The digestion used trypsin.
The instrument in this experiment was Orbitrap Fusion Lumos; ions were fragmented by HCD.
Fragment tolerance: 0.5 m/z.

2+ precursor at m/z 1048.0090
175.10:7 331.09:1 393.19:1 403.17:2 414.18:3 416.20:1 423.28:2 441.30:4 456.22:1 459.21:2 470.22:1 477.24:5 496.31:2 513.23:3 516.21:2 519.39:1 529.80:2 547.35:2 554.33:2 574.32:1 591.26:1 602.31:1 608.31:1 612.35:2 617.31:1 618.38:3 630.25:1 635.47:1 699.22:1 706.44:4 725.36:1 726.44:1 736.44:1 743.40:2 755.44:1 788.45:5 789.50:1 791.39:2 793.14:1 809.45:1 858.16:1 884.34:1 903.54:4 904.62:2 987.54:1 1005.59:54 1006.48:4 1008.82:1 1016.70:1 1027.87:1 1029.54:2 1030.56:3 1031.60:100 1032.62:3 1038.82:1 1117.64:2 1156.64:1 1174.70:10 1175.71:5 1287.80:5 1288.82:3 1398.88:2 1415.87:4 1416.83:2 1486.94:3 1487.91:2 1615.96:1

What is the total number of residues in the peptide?
19 residues in total.

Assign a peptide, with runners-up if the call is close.
YDNSEAQLGTLDGIASVWR 99%

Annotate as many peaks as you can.
y1 175.10, y4 547.35, y5 618.38, y7 788.45, y11 1174.70, y12 1287.80, y13 1415.87, y14 1486.94, y7 isotope 789.50, y12 isotope 1288.82, y13 isotope 1416.83, y14 isotope 1487.91

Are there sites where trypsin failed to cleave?
Count: 0.